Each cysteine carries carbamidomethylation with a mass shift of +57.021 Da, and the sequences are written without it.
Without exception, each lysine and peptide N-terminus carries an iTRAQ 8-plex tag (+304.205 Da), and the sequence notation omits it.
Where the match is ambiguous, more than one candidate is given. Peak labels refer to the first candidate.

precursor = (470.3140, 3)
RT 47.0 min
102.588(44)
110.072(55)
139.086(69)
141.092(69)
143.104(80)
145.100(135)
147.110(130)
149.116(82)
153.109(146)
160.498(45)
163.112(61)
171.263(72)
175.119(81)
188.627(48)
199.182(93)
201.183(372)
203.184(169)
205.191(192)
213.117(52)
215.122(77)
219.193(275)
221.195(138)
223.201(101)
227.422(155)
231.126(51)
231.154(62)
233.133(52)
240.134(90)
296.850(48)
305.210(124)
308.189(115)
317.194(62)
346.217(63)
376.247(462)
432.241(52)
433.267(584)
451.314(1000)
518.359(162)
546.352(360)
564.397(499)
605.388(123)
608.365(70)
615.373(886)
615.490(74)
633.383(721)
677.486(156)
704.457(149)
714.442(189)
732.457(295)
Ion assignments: intact tag = 305.210, b1+ = 376.247, b2+ = 433.267, y1+ = 451.314, a3+ = 518.359, b3+ = 546.352, y2+ = 564.397, a4+ = 605.388, b4-H2O+ = 615.373, b4+ = 633.383, y3+ = 677.486, a5+ = 704.457, b5-H2O+ = 714.442, b5+ = 732.457
Candidate: AGLSVLLK
Confidence in the match: very strong
Alternatives: none
Monoisotopic mass: 1407.9275 Da
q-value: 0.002
Observed mass: 1407.920 Da

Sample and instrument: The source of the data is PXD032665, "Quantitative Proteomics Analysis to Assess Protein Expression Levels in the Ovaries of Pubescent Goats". Material from Capra hircus was analysed. Sample conditions: strain: Anhui white goat; material: ovary; itraq mix: prepubertal and pubertal ovaries. The protein sample was treated with trypsin for digestion. Data were collected on Q Exactive HF.